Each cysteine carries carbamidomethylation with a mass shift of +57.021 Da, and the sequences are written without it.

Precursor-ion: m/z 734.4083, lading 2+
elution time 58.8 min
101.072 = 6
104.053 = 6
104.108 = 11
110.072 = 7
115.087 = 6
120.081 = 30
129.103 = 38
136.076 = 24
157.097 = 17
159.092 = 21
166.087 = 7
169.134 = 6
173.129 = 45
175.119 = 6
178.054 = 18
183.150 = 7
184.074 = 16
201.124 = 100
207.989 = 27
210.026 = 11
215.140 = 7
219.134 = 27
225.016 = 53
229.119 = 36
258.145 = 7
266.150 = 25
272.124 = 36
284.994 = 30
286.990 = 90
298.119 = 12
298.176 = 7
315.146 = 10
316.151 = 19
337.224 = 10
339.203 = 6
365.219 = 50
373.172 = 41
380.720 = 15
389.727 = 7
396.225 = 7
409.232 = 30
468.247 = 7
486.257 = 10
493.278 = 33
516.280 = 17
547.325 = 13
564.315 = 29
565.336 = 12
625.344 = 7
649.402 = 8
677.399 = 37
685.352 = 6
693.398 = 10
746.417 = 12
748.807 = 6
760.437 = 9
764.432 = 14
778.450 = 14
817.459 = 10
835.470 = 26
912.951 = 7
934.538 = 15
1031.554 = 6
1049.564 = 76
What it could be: {"SLPPAVQALTGVDLS": "highly likely"}
PTMs: none
Elemental formula: C65H110N16O22
Precursor mass error: +2.7 ppm
Explained intensity: 20%
Measured neutral mass: 1466.802 Da
Order not fixed by the main ion series: S1-L2, P4-V6, L9-D13, L14-S15
Fragment annotation: 201.124 = b2 | 173.129 = a2 | 219.134 = y2 | 316.151 = y3-H2O | 764.432 = b8 | 547.325 = b6-H2O | 565.336 = b6 | 746.417 = b8-H2O | 693.398 = b7 | 298.176 = b3 | 101.072 = immonium Q

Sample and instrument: This one is from Macrostomum lignano. Enzyme used for proteolysis: Lys-N. For these measurements the instrument was Q Exactive and fragmentation was done by HCD.